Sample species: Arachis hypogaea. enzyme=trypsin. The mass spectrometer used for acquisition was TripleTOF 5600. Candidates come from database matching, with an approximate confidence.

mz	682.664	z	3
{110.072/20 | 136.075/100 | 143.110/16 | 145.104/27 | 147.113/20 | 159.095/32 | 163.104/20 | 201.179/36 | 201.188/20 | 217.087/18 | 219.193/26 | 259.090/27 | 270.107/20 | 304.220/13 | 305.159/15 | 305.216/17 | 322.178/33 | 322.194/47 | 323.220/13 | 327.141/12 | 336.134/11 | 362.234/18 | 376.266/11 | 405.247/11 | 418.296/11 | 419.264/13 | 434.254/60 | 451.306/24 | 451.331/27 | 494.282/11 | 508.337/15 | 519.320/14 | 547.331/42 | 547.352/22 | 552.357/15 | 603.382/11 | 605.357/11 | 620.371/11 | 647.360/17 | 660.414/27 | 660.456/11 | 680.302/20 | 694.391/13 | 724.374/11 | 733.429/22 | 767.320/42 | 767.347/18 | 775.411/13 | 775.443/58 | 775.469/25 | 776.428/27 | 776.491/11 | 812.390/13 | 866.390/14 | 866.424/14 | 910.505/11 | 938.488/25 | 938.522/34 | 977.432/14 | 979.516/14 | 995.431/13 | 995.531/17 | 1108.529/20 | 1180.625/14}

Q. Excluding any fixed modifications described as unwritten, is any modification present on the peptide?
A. Modified: yes (an iTRAQ 8-plex tag on the N-terminus).

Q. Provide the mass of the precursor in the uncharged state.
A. Applying (m/z − 1.00728) × 3 yields 2044.970 Da.

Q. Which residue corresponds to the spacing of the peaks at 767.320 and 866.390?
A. Peak-to-peak difference 99.070; matches valine (V), residue mass 99.068.

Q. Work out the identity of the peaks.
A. 136.075 = immonium Y, 434.254 = b1, 775.443 = b4, 767.320 = y6, 547.331 = b2, 938.522 = b5, 322.178 = y2, 660.414 = b3, 1108.529 = y9, 680.302 = y5, 305.159 = y2-NH3, 866.390 = y7, 1180.625 = b7, 977.432 = y8-H2O, 995.431 = y8, 910.505 = a5

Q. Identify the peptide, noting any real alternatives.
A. (+304.21)-ELIDYLEVSENDFR
Probability: 99%
Not ruled out: -

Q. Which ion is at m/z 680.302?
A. m/z 680.302: y5, the last 5 residues (ENDFR), charge 1+.

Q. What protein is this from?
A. AP-1 complex subunit gamma (Ahy_B05g078275, A0A444Z6Q3), residues 388 to 401 (not unique: other genes encoding it, 1).